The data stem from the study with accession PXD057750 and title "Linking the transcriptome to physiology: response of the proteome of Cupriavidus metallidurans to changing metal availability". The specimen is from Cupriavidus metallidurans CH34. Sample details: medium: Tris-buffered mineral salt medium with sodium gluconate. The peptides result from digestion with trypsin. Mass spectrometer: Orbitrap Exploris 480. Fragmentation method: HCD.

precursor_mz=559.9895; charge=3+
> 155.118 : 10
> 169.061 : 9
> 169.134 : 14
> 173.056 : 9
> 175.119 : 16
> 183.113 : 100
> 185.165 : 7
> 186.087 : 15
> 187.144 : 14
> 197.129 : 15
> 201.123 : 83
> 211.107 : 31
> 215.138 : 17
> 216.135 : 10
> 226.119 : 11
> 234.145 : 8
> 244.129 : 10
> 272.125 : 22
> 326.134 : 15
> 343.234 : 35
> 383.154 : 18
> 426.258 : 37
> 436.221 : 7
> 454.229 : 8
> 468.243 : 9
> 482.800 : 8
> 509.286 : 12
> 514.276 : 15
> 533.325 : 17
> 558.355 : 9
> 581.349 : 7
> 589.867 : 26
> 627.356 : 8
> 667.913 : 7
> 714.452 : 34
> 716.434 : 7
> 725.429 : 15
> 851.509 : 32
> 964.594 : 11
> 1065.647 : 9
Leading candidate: EVDGVLTLHGVSKPVK
Est. probability: 99%
Also possible: none in contention
Mods: none
Elemental formula: C75H128N20O23
Calculated monoisotopic mass: 1676.9461 Da
Error: +0.3 ppm
Bonds covered: 8 of 15
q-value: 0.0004
Organism: Cupriavidus metallidurans
Precursor neutral mass: 1676.947 Da
Termini: one end was not made by the enzyme
Order taken from the database: E1-V2, G4-V5, G10-K13, P14-K16
Identified fragments:
m/z 343.234: y3 +PVK
m/z 714.452: y7
m/z 851.509: y8 +H
m/z 426.258: y8++
m/z 964.594: y9 +L
m/z 482.800: y9++
m/z 1065.647: y10 +T
m/z 533.325: y10++
m/z 589.867: y11++ +L
m/z 667.913: y13++ +GV
m/z 725.429: y14++ +D
m/z 581.349: y11-NH3++
m/z 211.107: b2-H2O
m/z 326.134: b3-H2O
m/z 383.154: b4-H2O
m/z 201.123: a2
m/z 169.134: int PV-CO
m/z 173.056: int DG
m/z 187.144: int LT-CO
m/z 197.129: int PV
m/z 215.138: int LT
m/z 216.135: int SK
m/z 226.119: int GVS-H2O
m/z 244.129: int GVS
m/z 272.125: int VDG